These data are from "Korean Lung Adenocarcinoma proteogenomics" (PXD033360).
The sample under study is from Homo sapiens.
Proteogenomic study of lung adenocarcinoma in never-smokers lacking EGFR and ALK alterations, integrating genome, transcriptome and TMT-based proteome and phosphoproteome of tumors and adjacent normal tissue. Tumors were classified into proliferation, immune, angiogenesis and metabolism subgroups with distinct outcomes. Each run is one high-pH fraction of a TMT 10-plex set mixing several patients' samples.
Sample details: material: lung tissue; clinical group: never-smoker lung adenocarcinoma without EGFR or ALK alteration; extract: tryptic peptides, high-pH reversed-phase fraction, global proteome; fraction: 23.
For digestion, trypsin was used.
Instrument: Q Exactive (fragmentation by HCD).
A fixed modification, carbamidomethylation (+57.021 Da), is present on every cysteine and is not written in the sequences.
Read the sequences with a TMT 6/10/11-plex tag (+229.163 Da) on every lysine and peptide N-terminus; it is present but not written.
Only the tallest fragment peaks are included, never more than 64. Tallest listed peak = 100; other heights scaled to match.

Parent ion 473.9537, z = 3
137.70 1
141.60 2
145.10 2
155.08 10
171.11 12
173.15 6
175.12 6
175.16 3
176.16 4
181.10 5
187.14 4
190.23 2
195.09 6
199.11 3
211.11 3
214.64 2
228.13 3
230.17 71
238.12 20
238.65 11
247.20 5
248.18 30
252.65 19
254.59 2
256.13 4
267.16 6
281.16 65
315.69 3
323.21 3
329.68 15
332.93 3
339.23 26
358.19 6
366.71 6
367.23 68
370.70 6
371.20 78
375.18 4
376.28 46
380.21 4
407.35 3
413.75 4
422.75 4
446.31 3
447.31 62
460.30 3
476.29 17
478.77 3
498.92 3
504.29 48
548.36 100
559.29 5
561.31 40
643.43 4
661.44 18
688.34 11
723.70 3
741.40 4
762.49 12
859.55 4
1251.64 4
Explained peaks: 155.08 internal GP, 171.11 internal PT-CO, 181.10 internal PT-H2O, 195.09 internal HG, 199.11 internal PT, 230.17 cleaved tag, 238.12 internal GPT-H2O, 252.65 b2²⁺, 256.13 internal GPT, 281.16 b3²⁺, 329.68 b4²⁺, 339.23 a1, 367.23 b1, 371.20 b5-H2O²⁺, 376.28 y1, 380.21 b5²⁺, 447.31 y2, 476.29 a2, 504.29 b2, 548.36 y3, 561.31 b3, 643.43 y4-H2O, 661.44 y4, 741.40 b5-H2O, 762.49 y5, 859.55 y6
Call: HHGPTITAK
Match confidence: 0.99
Modified residues: only the fixed ones
Molecular formula: C58[13C]8H108N16[15N]2O16
Mass error: -0.5 ppm
Share of listed intensity explained: 82%
Backbone bonds with an ion: 8 of 8
Stretches of unproven order: none